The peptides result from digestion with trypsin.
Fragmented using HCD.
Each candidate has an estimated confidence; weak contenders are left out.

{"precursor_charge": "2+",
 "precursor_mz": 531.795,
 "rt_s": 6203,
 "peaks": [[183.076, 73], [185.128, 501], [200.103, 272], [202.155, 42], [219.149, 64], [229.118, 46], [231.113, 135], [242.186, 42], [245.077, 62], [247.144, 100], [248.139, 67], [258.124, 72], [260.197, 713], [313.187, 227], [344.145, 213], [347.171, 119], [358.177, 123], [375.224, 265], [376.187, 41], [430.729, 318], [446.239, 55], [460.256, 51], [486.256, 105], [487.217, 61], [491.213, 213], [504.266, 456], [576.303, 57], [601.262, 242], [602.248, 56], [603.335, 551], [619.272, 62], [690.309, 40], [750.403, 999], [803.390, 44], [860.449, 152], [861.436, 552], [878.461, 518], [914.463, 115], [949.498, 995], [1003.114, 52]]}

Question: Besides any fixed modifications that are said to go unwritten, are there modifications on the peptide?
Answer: No, nothing to report.

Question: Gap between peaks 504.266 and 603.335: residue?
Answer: The gap is 99.069, which matches valine (V), residue mass 99.068.

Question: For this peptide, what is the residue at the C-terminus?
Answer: K (lysine).

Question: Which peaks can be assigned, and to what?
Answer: 260.197 is y2 +LK | 375.224 is y3 +D | 504.266 is y4 +E | 603.335 is y5 +V | 750.403 is y6 +F | 878.461 is y7 +Q | 949.498 is y8 +A | 185.128 is b2 +IA | 313.187 is b3 +Q | 460.256 is b4 +F | 803.390 is b7 +VED | 242.186 is y2-H2O | 486.256 is y4-H2O | 860.449 is y7-H2O | 861.436 is y7-NH3 | 430.729 is y7-H2O^2+ | 200.103 is internal AQ | 219.149 is internal FV-CO | 229.118 is internal VE | 245.077 is internal ED | 247.144 is internal FV | 344.145 is internal VED | 347.171 is internal AQF | 358.177 is internal FVE-H2O | 376.187 is internal FVE | 446.239 is internal AQFV | 491.213 is internal FVED

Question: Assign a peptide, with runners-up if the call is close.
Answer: IAQFVEDLK
Certainty: 99%

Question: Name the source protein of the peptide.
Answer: Phosphofructokinase (pfk-1, Q8KC23), residues 151 to 159.